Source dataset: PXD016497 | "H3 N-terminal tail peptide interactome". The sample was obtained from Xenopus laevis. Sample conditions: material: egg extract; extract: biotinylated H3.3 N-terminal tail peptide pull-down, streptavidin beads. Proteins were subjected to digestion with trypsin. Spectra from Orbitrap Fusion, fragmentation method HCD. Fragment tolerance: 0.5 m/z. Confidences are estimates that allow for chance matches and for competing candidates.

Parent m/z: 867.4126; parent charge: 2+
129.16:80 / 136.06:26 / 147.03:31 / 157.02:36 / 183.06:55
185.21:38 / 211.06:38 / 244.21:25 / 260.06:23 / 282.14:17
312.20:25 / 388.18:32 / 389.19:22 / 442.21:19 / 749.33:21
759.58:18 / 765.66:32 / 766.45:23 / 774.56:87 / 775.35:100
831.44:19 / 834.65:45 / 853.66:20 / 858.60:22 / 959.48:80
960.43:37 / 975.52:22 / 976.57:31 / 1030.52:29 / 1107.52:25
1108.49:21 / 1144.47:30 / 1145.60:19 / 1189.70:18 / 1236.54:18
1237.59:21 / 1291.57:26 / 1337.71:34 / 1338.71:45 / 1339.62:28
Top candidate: LAEEFNAPIGCEEGVR
Match probability: 0.90
Molecular formula: C74H116N20O26S | Theoretical neutral mass: 1732.8090 Da | Bond coverage: 6 of 15 | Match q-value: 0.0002 | Stretches of unproven order: L1-A2, P8-I9, G10-R16
Fragment matches: 775.35 = b7, 959.48 = y9, 185.21 = b2, 960.43 = y9 iso1, 157.02 = a2 or y1-H2O, 1144.47 = y11, 1030.52 = y10, 1291.57 = y12, 858.60 = prec-H2O²⁺, 749.33 = y7, 442.21 = y4-H2O